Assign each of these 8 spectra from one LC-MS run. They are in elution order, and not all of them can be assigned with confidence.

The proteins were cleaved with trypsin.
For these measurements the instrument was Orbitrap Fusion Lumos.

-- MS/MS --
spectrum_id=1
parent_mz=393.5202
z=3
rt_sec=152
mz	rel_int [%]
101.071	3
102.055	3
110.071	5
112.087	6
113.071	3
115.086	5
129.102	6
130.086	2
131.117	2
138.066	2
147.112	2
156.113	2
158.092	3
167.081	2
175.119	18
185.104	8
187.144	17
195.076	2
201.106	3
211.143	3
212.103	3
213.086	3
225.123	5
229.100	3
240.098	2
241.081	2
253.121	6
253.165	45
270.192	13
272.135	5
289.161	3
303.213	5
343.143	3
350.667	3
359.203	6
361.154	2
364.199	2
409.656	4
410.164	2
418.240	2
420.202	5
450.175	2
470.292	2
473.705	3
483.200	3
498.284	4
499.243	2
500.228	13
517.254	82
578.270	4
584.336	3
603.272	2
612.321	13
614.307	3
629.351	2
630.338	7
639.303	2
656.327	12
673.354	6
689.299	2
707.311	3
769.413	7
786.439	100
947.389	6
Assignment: TLQEEC(cam)DRK, probable
Fragment ions: y1 147.112, y2 303.213, y3 418.240, y4 578.270, y5 707.311, y1-H2O 129.102, y1-NH3 130.086, y5-H2O 689.299, y6-NH3++ 410.164, y7-NH3 947.389, y7-H2O++ 473.705, a2 187.144, Q immonium 101.071, E immonium 102.055, R-NH3 immonium 112.087

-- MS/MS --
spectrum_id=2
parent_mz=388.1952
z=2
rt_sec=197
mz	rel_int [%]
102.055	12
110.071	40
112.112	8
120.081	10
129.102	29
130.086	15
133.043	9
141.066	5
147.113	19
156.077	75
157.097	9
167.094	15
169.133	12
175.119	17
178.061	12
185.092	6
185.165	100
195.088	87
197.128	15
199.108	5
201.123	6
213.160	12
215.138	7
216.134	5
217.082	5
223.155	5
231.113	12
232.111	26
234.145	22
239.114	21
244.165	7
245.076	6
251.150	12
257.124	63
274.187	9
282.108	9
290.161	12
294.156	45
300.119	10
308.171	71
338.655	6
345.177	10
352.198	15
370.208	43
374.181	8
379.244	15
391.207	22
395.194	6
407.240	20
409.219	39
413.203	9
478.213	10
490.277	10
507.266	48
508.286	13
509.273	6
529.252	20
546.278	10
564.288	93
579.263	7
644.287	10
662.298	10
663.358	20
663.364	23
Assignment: SDPELSK, outside chance; else PSEVESK, outside chance
Fragment ions under the best match: y1 147.113, y2 234.145, b3 300.119, y1-H2O 129.102, y1-NH3 130.086, y2-H2O 216.134, b3-H2O 282.108, E immonium 102.055

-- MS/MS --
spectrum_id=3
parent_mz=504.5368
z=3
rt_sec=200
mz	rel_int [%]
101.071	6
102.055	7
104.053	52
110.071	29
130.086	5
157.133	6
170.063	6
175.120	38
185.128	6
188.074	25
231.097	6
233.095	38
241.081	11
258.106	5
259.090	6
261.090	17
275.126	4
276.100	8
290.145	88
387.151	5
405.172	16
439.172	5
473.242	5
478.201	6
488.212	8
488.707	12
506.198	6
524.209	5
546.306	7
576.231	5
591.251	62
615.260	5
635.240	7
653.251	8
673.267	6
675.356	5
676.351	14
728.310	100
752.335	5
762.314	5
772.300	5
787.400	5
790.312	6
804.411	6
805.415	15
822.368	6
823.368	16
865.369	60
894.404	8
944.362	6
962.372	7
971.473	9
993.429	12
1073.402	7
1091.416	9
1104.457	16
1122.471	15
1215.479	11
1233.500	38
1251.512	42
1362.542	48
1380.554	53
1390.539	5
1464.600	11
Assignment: MEEEQHHWDDR, secure
Fragment ions: y1 175.120, y2 290.145, y3 405.172, y4 591.251, y5 728.310, y6 865.369, y7 993.429, y8 1122.471, y9 1251.512, y10 1380.554, b2 261.090, y7-H2O++ 488.212, y7-NH3++ 488.707, y8-H2O 1104.457, y9-H2O 1233.500, y10-H2O 1362.542, a2 233.095, int. EE-CO 231.097, int. EE-H2O 241.081, int. EQ 258.106, int. EE 259.090, int. HH 275.126, int. EEQ 387.151, int. HWD 439.172, int. EEQH 524.209, int. HHWD 576.231, Q immonium 101.071, E immonium 102.055, M immonium 104.053, H immonium 110.071

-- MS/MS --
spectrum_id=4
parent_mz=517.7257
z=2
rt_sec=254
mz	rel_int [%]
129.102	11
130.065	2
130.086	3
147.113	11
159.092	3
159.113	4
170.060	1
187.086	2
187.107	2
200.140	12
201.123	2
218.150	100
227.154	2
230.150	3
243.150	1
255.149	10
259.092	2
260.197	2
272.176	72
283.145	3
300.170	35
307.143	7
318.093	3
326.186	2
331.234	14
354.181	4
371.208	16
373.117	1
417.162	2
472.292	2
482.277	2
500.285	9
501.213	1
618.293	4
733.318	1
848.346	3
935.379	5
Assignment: VSDDVPDC(cam)K, probable
Fragment ions: y1 147.113, y2 307.143, y5 618.293, y6 733.318, y7 848.346, y8 935.379, b2 187.107, b4 417.162, y1-H2O 129.102, y1-NH3 130.086, y4-H2O 501.213, a2 159.113

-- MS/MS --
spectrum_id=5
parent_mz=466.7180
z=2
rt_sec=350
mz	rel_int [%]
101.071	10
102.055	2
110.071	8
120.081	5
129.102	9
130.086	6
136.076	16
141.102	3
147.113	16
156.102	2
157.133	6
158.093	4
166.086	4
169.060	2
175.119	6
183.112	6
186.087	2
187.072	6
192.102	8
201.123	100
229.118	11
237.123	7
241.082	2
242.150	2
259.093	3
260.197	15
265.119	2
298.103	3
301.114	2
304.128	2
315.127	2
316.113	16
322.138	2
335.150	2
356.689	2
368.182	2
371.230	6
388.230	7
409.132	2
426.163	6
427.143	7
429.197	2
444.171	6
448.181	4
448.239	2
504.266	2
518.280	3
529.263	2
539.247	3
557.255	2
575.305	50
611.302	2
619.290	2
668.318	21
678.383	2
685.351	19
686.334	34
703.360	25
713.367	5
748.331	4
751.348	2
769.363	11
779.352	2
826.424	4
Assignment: YTGYLC(cam)R, probable
Fragment ions: y1 175.119, y2 335.150, y3 448.239, y4 611.302, y5 668.318, y6 769.363, b2 265.119, b3 322.138, y1-NH3 158.093, y6-H2O 751.348, b3-H2O 304.128, a2 237.123, Y immonium 136.076
Probable second peptide in the scan: ALEDIDEK/2 at m/z 466.73, with y1 147.113, b4 429.197, y4 504.266, y5 619.290, y6 748.331

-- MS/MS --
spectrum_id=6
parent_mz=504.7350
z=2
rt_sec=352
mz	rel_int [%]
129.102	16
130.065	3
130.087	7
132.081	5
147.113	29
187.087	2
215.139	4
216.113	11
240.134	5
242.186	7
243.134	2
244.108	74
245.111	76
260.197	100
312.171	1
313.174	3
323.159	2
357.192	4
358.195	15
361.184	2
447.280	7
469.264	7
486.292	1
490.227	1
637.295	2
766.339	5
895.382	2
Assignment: LEEFEGER, probable
Fragment ions: y3 361.184, y4 490.227, y5 637.295, y6 766.339, y7 895.382, b2 243.134, a2 215.139

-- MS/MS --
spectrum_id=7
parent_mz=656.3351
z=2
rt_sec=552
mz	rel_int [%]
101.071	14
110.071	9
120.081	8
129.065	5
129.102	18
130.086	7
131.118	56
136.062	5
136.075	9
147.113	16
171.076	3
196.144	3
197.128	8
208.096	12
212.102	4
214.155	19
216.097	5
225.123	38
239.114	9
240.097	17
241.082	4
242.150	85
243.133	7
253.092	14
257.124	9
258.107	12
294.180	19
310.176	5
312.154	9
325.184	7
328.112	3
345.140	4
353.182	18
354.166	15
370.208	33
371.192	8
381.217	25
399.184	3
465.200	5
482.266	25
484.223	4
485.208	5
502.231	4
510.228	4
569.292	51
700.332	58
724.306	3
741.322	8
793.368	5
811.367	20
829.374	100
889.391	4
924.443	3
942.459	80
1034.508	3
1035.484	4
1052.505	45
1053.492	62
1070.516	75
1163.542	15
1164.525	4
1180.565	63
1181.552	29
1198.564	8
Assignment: IQQIEMSTSFK, secure
Fragment ions: y1 147.113, y2 294.180, y3 381.217, y5 569.292, y6 700.332, y7 829.374, y8 942.459, y9 1070.516, y10 1198.564, b2 242.150, b3 370.208, y1-H2O 129.102, y1-NH3 130.086, y7-H2O 811.367, y8-H2O 924.443, y9-H2O 1052.505, y9-NH3 1053.492, y10-H2O 1180.565, y10-NH3 1181.552, b2-NH3 225.123, b3-NH3 353.182, a2 214.155, int. IE 243.133, int. QQ 257.124, int. QIE 371.192, int. QIEM 502.231, Q immonium 101.071, F immonium 120.081

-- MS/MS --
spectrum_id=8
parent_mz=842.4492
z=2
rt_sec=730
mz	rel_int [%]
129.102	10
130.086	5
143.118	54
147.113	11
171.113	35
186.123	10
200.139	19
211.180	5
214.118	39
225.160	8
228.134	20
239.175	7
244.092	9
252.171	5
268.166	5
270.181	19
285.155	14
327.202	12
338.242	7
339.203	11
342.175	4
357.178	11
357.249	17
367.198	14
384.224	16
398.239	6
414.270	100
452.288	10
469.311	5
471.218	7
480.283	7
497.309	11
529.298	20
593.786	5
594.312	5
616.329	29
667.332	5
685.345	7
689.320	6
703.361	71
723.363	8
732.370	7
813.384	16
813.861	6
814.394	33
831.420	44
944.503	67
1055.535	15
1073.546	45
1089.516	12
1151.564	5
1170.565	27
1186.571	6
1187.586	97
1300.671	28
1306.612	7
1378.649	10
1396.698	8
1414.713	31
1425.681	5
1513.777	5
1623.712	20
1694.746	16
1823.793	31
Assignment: GIVNLNELQSSDGPLK, secure
Fragment ions: y1 147.113, y3 357.249, y4 414.270, y5 529.298, y6 616.329, y7 703.361, y8 831.420, y9 944.503, y10 1073.546, y11 1187.586, y12 1300.671, y13 1414.713, y14 1513.777, b2 171.113, b3 270.181, b4 384.224, b5 497.309, y1-H2O 129.102, y1-NH3 130.086, y7-H2O 685.345, y8-NH3 814.394, y10-H2O 1055.535, y11-NH3 1170.565, y13-H2O 1396.698, b3-H2O 252.171, b4-NH3 367.198, b5-NH3 480.283, b7-NH3 723.363, a2 143.118, a5 469.311, int. VN-CO 186.123, int. NL-CO 200.139, int. VN 214.118, int. NL 228.134, int. NE 244.092, int. GPL 268.166, int. IVN 327.202, int. NLN 342.175, int. LNE 357.178, int. NLNE 471.218